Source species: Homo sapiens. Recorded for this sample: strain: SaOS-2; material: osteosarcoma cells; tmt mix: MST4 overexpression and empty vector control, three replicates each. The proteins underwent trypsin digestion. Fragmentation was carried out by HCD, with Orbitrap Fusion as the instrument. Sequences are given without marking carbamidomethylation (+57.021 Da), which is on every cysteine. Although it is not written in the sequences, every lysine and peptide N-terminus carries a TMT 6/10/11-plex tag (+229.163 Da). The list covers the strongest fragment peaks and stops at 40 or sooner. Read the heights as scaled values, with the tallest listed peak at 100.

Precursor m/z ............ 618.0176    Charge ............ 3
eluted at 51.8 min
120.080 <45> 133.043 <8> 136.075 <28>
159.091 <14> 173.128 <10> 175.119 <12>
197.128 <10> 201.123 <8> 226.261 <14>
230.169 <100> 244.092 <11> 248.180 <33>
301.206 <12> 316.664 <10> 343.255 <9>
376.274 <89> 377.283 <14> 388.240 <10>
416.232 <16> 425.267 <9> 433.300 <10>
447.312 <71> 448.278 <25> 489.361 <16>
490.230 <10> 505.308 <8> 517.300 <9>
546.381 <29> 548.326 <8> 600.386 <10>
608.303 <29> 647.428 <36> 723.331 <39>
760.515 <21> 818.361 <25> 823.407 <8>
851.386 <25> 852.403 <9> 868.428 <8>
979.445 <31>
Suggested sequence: AFCDQQLLTVAK, very strong, 99%
PTMs: only the fixed ones; Formula: C77[13C]8H140N18[15N]2O23S; Calculated monoisotopic mass: 1851.0330 Da; Mass error: -1.1 ppm; Matched intensity: 66%; Protein's organism: Homo sapiens; Observed mass: 1851.031 Da
Annotation:
imm F: 120.080
imm C(cam): 133.043
TV-CO internal: 173.128
TV internal: 201.123
whole tag: 230.169
DQ internal: 244.092
b1: 301.206
y1: 376.274
y2: 447.312
b2: 448.278
y3: 546.381
b3: 608.303
y4: 647.428
b4: 723.331
y5: 760.515
b5: 851.386
b6: 979.445